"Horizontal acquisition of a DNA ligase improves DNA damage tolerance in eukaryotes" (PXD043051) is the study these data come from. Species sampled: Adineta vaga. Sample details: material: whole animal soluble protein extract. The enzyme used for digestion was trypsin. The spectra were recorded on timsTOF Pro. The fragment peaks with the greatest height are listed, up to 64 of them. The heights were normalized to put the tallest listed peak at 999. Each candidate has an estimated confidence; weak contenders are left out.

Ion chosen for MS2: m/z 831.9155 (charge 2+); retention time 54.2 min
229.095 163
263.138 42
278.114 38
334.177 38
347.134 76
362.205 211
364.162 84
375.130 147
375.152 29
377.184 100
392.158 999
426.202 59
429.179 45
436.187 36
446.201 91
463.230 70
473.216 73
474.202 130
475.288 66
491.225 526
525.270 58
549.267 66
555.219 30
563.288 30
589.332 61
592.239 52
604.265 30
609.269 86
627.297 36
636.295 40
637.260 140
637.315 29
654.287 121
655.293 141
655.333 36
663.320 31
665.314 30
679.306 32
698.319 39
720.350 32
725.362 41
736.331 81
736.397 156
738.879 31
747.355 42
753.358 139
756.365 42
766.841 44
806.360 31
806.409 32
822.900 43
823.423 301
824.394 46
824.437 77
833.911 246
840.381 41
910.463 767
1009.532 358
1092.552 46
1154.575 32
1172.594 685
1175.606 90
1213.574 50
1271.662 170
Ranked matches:
1. NNYVYVSSFNISQK (confidence 0.99)
Mass error: +6.9 ppm
Cleavages seen: 10 of 13
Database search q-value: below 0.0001
Observed mass: 1661.816 Da
Residues the ladder does not order: S12-K14
Fragment ions: b2 = 229.095, int. YV = 263.138, int. NY = 278.114, y3 = 362.205, a3 = 364.162, b3-17 = 375.130, int. NYV = 377.184, b3 = 392.158, int. YVY = 426.202, a4 = 463.230, b4-18 = 473.216, b4-17 = 474.202, y4 = 475.288, b4 = 491.225, int. YVYV = 525.270, y5 = 589.332, b5-17 = 637.260, b5 = 654.287, a6 = 725.362, b6-17 = 736.331, y6 = 736.397, b6 = 753.358, y7-17 = 806.409, precursor-18^2+ = 822.900, y7 = 823.423, b7 = 840.381, y8 = 910.463, y9 = 1009.532, y10-18 = 1154.575, y10 = 1172.594, y11 = 1271.662